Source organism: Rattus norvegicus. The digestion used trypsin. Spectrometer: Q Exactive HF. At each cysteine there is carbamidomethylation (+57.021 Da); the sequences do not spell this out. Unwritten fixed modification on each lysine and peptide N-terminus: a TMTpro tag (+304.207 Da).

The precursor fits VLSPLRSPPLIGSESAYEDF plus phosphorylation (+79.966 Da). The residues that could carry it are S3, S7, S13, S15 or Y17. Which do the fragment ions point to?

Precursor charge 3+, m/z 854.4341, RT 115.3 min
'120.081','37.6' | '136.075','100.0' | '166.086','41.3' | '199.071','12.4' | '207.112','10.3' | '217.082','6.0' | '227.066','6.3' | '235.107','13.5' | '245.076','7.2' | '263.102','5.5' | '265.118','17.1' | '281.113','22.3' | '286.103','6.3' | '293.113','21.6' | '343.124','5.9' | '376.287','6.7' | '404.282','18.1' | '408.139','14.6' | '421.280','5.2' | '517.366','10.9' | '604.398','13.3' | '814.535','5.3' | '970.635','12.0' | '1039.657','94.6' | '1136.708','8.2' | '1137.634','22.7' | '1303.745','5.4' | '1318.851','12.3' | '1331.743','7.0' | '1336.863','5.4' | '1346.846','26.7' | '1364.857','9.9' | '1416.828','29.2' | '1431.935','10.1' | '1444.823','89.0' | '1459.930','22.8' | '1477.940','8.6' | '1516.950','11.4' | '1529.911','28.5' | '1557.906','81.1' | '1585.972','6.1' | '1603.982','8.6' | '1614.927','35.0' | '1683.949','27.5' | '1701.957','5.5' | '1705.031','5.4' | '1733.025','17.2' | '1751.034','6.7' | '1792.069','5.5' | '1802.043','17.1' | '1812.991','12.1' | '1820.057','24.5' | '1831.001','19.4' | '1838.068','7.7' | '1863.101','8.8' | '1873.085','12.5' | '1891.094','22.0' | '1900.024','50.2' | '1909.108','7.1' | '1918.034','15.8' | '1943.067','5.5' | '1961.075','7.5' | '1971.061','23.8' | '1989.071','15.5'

The fragment evidence, b3 at 604.398, b5 at 814.535 and b6 at 970.635, agrees with S7 but not with S3. Agreement with b10 at 1444.823, b11 at 1557.906 and b12 at 1614.927 is found for S7 but not for S13. The observation of b10 at 1444.823, b11 at 1557.906 and b12 at 1614.927 is consistent with S7 and inconsistent with S15. Localized to S7: VLSPLRS(+79.97)PPLIGSESAYEDF.

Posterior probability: 0.99
Identified fragments: 136.075 is Imm-Y, 1039.657 is b7-H3PO4, 1444.823 is b10, 1557.906 is b11, 1900.024 is b15-H2O, 166.086 is y1, 120.081 is Imm-F, 1614.927 is b12, 1416.828 is a10, 1529.911 is a11, 1683.949 is b13-H2O, 1346.846 is b10-H3PO4, 1820.057 is b15-H3PO4, 1971.061 is b16-H2O, 1459.930 is b11-H3PO4, 1137.634 is b7, 281.113 is y2, 1891.094 is b16-H3PO4, 293.113 is internal YE, 1831.001 is b14, 404.282 is b1, 1733.025 is b14-H3PO4, 265.118 is internal YE-CO, 1918.034 is b15, 1989.071 is b16, 408.139 is internal YED, 235.107 is internal AY, 604.398 is b3, 199.071 is internal SE-H2O, 1812.991 is b14-H2O, 970.635 is b6, 1516.950 is b12-H3PO4, 517.366 is b2, 207.112 is internal AY-CO, 1603.982 is b13-H3PO4, 1136.708 is b8-H3PO4, 1961.075 is a16, 245.076 is internal ED, 1331.743 is b9, 376.287 is a1, 227.066 is internal ED-H2O, 217.082 is internal SE, 263.102 is y2-H2O, 1701.957 is b13, 1303.745 is a9, 814.535 is b5, 421.280 is internal PPLI